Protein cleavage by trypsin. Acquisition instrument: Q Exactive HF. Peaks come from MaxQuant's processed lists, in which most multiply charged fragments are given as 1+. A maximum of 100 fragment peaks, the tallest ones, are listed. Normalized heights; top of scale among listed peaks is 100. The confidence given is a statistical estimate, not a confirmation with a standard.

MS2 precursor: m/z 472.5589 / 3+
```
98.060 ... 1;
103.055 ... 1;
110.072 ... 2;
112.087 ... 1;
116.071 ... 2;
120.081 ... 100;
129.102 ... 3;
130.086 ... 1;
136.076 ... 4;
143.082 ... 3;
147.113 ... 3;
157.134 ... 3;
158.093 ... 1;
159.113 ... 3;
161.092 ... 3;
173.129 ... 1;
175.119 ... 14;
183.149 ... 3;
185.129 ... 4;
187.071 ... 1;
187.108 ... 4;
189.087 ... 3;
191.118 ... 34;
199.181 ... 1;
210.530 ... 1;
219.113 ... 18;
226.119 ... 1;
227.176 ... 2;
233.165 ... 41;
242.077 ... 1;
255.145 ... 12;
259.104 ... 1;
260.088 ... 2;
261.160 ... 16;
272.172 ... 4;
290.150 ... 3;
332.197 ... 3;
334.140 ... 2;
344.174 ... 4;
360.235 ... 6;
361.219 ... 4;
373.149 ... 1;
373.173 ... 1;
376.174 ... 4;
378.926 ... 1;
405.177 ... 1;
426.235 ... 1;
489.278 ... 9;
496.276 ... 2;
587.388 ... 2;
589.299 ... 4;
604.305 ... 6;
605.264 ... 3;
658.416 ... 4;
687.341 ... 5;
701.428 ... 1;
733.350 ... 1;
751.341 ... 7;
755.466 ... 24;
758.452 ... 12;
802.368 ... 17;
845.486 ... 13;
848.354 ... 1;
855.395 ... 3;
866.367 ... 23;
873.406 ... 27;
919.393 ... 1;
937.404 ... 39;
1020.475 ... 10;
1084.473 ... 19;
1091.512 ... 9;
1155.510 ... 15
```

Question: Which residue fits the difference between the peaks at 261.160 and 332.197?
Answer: It works out to 71.037, which fits alanine (A) (residue mass 71.037).

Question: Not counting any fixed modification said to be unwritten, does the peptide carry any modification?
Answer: Yes, the peptide is modified: oxidation on M7.

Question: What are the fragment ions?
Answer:
175.119 y1+
360.235 y3+
489.278 y4+
604.305 y5+
751.341 y6+
376.174 y6++
866.367 y7+
937.404 y8+
1084.473 y9+
1155.510 y10+
261.160 b2+
332.197 b3+
158.093 y1-NH3+
687.341 y6-CH4SO+
344.174 y6-CH4SO++
802.368 y7-CH4SO+
848.354 y7-H2O+
873.406 y8-CH4SO+
919.393 y8-H2O+
1020.475 y9-CH4SO+
1091.512 y10-CH4SO+
233.165 a2+
157.134 internal LA-CO
185.129 internal LA
187.071 internal AD
191.118 internal AF-CO
219.113 internal AF
290.150 internal AFA
334.140 internal FAD
405.177 internal AFAD
112.087 imm. R-NH3
120.081 imm. F

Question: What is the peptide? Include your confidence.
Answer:
  FLAFADM[Oxidation]DEGKR: confident

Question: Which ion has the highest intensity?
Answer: The peak at m/z 120.081 belongs to imm. F, i.e. the immonium ion of phenylalanine.

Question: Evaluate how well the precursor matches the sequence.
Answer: Theoretical m/z 472.5590; mass error -0.2 ppm.

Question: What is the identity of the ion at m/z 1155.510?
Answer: That's y10+ at m/z 1155.510, in other words the last 10 residues (AFADMDEGKR), charge 1+.